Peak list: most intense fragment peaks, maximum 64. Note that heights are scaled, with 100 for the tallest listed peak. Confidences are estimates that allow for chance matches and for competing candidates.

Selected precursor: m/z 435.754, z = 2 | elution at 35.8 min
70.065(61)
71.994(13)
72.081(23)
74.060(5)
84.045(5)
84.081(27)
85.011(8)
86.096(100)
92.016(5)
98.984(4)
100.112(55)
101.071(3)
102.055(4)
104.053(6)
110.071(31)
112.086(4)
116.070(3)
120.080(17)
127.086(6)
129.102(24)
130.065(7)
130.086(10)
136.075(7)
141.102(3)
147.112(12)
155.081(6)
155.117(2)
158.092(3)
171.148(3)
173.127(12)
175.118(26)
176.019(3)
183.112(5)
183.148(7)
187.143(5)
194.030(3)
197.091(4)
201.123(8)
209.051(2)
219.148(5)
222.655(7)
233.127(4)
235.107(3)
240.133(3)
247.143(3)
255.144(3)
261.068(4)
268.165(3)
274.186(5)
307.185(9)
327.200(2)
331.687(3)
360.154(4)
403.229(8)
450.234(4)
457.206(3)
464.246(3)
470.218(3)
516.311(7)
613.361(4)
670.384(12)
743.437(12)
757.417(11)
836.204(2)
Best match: LSGPLLDR - near certain
Theoretical neutral mass: 869.4971 Da
Matched intensity: 44%
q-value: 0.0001
Protein: AAA+ ATPase domain-containing protein (NITMOv2_2237, A0A0K2GCH9)
Protein's organism: Nitrospira moscoviensis
Fragment assignments: 70.065 P immonium; 86.096 L/I immonium; 112.086 R-NH3 immonium; 127.086 int GP-CO; 155.081 int GP; 158.092 y1-NH3; 173.127 a2; 175.118 y1; 183.112 b2-H2O; 201.123 b2; 240.133 b3-H2O; 268.165 int GPL; 307.185 y5++; 403.229 y3; 516.311 y4; 613.361 y5; 670.384 y6; 757.417 y7

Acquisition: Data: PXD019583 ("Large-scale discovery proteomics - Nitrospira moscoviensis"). The sample was prepared from Nitrospira moscoviensis. The enzyme used for digestion was trypsin. Instrument: Q Exactive.